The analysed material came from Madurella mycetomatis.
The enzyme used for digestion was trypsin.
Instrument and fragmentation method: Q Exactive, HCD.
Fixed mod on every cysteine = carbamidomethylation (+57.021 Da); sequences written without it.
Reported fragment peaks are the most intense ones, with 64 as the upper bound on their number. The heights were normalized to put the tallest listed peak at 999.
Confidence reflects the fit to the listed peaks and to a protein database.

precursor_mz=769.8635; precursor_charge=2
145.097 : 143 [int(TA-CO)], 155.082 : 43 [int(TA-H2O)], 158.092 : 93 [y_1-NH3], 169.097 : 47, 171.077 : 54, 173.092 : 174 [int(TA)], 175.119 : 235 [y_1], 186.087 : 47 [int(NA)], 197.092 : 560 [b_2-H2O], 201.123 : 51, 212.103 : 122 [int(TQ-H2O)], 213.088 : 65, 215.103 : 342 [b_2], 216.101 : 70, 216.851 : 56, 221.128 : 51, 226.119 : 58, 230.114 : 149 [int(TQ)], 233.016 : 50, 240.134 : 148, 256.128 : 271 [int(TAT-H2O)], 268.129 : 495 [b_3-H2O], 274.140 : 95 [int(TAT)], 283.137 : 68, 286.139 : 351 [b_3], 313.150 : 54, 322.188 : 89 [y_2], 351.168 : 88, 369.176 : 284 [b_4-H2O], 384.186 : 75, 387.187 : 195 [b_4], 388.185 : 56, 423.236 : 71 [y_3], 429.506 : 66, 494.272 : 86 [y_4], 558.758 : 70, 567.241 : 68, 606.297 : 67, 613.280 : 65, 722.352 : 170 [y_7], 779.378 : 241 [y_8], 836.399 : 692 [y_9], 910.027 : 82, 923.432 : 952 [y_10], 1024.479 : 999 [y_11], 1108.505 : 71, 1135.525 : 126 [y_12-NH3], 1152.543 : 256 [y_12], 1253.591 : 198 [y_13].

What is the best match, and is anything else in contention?
#1 [Acetyl]-ATATQTSGGGGNATFR (high)

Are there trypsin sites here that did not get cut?
None present.